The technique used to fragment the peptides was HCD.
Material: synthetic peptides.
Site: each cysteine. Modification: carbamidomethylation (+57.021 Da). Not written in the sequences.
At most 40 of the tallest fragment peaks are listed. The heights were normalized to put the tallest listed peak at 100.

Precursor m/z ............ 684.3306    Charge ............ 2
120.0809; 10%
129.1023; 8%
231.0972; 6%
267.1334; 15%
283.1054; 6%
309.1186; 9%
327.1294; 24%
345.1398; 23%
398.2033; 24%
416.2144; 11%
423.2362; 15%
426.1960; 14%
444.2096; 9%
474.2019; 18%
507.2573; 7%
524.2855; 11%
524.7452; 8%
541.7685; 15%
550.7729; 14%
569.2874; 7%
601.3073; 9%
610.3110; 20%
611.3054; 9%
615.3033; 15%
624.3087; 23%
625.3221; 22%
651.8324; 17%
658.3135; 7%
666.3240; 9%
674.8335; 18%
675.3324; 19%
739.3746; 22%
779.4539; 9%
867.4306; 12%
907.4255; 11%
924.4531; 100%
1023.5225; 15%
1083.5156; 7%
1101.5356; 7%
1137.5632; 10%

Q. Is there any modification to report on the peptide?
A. None.

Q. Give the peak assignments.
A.
imm(F)	120.0809
b2	231.0972
y2	267.1334
b3-H2O	327.1294
b3	345.1398
a4	416.2144
y3	423.2362
b4-H2O	426.1960
b4	444.2096
y4-NH3	507.2573
y4	524.2855
y10^2	569.2874
y5	625.3221
precursor-H2O^2	675.3324
y6	739.3746
y7	867.4306
y8-NH3	907.4255
y8	924.4531
y9	1023.5225
b10-H2O	1083.5156
b10	1101.5356
y10	1137.5632

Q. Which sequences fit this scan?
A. ETNVGQNTTRFT, 99%